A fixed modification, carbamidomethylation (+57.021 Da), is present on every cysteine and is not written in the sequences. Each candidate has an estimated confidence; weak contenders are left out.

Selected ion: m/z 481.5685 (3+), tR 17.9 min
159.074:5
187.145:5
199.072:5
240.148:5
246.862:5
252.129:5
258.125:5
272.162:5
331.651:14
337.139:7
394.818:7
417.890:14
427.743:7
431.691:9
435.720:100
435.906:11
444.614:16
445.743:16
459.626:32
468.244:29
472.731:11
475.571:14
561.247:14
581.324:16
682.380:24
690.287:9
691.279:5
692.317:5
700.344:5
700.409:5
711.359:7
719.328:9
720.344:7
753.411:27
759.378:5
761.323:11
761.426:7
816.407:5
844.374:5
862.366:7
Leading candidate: CKANSEATLGTYK (high)
Modified residues: only the fixed ones; Calculated mass: 1441.6871 Da; Bond coverage: 5 of 12; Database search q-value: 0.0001; Precursor neutral mass: 1441.684 Da; Residues whose order the peaks leave open: C1-S5, G10-K13
Matched peaks: 468.244 y4; 753.411 y7; 682.380 y6; 581.324 y5; 475.571 precursor-H2O^3+; 561.247 b5; 761.323 b7; 431.691 b8^2+; 690.287 b6; 337.139 b6-NH3^2+; 862.366 b8; 272.162 internal-TLG; 844.374 b8-H2O

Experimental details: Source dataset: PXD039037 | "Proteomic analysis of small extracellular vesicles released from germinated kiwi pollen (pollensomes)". organism=Actinidia chinensis. Sample conditions: material: extracellular vesicles from pollen; treatment: germinated pollen; medium: germination medium (10% sucrose, boric acid, calcium nitrate). Proteins were subjected to digestion with trypsin. Recorded on TripleTOF 6600.